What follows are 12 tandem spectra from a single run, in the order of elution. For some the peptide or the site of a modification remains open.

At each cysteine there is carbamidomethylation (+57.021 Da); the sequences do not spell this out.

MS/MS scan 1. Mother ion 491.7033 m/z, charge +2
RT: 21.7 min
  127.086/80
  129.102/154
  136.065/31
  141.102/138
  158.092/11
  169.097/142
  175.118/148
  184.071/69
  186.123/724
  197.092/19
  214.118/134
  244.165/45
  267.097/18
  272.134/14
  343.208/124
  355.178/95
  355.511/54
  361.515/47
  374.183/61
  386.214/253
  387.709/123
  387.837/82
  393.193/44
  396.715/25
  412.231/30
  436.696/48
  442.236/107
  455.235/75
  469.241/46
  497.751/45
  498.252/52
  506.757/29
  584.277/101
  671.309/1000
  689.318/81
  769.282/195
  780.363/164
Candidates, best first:
* NVSES(ph)PNR - 50%
Explained peaks: 158.092 y1-NH3, 175.118 y1, 186.123 a2, 197.092 b2-NH3, 214.118 b2, 272.134 y2-NH3, 386.214 y3, 455.235 y4-H3PO4, 584.277 y5-H3PO4, 671.309 y6-H3PO4, 769.282 y6

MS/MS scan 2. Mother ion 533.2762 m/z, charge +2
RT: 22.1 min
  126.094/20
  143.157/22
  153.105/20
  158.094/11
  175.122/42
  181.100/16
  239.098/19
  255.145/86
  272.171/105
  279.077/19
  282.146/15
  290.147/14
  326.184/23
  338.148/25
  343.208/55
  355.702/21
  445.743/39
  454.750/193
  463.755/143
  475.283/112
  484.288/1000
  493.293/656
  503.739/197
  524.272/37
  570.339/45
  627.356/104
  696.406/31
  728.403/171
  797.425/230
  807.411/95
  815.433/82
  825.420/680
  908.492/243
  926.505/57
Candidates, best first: unassigned

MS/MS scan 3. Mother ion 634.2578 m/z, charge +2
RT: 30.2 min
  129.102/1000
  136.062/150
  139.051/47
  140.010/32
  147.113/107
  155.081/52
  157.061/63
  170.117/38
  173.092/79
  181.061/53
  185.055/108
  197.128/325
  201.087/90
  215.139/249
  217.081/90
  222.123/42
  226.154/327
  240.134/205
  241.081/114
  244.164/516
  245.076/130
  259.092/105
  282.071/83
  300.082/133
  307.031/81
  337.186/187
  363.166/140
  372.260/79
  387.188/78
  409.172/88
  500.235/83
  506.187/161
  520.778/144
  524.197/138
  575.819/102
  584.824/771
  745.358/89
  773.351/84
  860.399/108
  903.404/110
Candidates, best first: unassigned

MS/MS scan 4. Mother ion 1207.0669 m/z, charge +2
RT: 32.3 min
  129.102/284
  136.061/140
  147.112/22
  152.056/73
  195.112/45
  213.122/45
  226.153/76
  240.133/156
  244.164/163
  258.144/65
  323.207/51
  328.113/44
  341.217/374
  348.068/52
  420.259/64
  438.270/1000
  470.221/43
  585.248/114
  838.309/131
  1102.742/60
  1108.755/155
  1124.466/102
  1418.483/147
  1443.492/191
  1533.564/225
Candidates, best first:
* KPS(ph)AEMNRITTKEATSSCPPK - 25%
* KPSAEMNRITTKEATS(ph)SCPPK - 25%
* KPSAEMNRITTKEATSS(ph)CPPK - 15%
* KPSAEMNRITTKEAT(ph)SSCPPK - 10%
Explained peaks for the leading candidate: 129.102 y1-H2O, 147.112 y1, 226.153 b2, 244.164 y2, 323.207 y3-H2O, 341.217 y3, 838.309 b7

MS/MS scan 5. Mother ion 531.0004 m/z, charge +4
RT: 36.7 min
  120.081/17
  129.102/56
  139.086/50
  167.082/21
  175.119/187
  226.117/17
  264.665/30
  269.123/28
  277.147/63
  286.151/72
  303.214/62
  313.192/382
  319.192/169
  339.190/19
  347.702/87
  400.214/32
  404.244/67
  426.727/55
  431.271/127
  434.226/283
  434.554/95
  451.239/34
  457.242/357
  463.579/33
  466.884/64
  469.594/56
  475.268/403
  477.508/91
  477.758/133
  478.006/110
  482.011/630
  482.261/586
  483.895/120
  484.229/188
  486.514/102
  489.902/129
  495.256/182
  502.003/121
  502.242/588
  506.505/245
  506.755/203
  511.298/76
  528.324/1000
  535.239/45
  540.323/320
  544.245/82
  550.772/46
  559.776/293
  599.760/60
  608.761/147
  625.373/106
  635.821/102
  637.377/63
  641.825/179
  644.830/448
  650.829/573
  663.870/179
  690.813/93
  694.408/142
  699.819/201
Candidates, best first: unidentified

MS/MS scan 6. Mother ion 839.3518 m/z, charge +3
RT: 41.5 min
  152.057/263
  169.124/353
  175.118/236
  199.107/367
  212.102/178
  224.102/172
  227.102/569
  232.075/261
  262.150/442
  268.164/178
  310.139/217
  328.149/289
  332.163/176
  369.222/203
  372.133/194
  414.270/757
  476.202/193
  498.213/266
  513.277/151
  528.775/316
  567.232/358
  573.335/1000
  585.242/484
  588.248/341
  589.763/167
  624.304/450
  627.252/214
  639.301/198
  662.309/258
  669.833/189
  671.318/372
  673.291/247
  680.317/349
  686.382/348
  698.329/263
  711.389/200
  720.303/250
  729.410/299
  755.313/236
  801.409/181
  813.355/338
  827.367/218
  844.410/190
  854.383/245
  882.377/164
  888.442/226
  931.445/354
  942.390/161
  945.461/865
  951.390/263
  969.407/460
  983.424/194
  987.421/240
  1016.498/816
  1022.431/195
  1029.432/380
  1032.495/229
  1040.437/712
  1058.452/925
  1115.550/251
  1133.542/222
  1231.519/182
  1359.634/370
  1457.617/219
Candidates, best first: unassigned

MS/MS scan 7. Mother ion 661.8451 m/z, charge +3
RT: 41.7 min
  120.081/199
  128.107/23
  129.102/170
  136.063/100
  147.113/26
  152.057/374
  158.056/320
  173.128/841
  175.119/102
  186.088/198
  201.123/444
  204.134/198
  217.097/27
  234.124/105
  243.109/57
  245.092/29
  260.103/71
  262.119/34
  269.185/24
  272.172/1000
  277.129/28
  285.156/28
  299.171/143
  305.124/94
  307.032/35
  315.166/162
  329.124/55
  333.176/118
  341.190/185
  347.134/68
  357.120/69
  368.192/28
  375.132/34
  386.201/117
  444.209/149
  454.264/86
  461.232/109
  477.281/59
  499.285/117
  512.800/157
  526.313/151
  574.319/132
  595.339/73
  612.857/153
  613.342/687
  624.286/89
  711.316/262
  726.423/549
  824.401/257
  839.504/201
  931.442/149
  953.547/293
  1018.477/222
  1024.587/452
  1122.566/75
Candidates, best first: none found

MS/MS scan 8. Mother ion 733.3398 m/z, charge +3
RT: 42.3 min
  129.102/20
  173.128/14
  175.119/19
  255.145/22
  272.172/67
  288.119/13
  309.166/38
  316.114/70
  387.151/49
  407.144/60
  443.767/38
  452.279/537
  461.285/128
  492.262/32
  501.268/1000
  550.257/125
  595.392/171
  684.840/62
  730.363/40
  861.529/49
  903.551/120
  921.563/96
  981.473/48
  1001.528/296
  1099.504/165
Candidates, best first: unidentified

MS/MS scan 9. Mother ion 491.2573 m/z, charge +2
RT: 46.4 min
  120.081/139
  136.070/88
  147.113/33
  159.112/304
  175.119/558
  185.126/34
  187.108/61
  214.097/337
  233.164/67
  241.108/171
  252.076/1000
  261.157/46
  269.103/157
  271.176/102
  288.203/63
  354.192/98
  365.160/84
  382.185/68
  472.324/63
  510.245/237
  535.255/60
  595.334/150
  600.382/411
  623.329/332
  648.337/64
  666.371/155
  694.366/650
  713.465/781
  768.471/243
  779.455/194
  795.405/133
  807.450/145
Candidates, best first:
* SVFLEQMK - 75%
Explained peaks: 120.081 imm(F), 147.113 y1, 159.112 a2, 187.108 b2, 535.255 y4, 648.337 y5, 795.405 y6

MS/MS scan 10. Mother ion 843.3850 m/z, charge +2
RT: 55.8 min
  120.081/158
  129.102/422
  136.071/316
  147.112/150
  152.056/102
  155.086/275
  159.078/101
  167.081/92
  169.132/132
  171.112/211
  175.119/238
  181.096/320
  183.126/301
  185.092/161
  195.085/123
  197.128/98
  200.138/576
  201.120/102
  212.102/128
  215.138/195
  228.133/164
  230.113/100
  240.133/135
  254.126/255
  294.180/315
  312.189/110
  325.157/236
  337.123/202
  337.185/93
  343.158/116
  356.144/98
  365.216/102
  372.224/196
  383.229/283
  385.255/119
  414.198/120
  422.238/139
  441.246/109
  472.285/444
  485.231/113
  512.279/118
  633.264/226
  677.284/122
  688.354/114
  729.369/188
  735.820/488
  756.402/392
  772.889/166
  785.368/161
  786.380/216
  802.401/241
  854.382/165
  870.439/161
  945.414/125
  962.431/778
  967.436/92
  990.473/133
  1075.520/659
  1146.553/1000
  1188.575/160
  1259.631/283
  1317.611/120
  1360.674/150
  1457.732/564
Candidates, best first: unknown

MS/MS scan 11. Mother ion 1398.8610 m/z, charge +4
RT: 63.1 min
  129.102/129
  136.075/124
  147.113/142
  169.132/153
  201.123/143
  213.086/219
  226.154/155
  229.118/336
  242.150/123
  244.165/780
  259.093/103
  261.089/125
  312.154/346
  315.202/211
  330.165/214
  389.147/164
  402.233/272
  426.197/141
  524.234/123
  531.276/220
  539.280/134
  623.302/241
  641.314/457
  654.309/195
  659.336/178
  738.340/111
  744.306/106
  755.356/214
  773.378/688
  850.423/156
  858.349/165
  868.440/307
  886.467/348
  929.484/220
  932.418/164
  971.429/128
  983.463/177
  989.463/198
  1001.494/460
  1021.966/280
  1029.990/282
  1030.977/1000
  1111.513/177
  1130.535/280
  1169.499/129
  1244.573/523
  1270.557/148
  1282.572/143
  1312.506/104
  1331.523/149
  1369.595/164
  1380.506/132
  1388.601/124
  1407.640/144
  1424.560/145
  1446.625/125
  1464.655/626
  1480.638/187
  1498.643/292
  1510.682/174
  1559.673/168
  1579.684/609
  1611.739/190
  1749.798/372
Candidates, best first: not identified

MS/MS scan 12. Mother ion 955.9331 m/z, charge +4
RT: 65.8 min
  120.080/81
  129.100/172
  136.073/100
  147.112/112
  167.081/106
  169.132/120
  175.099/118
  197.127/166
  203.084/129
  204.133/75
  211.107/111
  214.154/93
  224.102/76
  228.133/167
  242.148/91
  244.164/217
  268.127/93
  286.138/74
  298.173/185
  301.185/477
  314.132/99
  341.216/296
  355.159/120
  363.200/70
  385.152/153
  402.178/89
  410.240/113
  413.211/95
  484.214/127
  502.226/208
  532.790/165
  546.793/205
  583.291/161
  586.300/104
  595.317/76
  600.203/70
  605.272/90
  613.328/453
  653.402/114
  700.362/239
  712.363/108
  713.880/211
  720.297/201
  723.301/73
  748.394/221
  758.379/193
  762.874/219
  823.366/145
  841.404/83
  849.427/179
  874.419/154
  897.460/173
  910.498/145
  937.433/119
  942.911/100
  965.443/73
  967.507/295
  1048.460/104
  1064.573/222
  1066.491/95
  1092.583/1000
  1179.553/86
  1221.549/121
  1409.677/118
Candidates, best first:
* AMVADNSLYDPESPVTPSTPGS(ph)PPVS(ph)PGPLSPGGTPGK - 55%
* AMVADNSLYDPES(ph)PVTPSTPGSPPVS(ph)PGPLSPGGTPGK - 15%
* AMVADNSLYDPESPVT(ph)PSTPGSPPVS(ph)PGPLSPGGTPGK - 5%
* AMVADNSLYDPESPVTPST(ph)PGSPPVS(ph)PGPLSPGGTPGK - 5%
Explained peaks for the leading candidate: 129.100 y1-H2O, 136.073 imm(Y), 147.112 y1, 203.084 b2, 204.133 y2, 286.138 int(VAD), 298.173 int(PVT), 301.185 y3, 314.132 int(PES), 532.790 y12 2+, 595.317 y7-H2O, 613.328 y7, 700.362 y8, 713.880 y16-H3PO4 2+, 762.874 y16 2+, 874.419 y19-H3PO4 2+, 910.498 y10, 965.443 b9, 967.507 y11, 1064.573 y12, 1409.677 y15-H2O

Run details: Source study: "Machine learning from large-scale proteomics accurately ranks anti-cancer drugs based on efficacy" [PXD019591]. Material from Homo sapiens was analysed. Proteomic and phosphoproteomic profiling of a panel of AML, esophageal and hepatocellular carcinoma cell lines, each grown in three independent cultures, to train a machine learning model that ranks anti-cancer drugs by efficacy. Runs are basal profiles without drug treatment. Conditions of this sample: material: cancer cell line. The proteins were cleaved with trypsin. Run on Q Exactive Plus.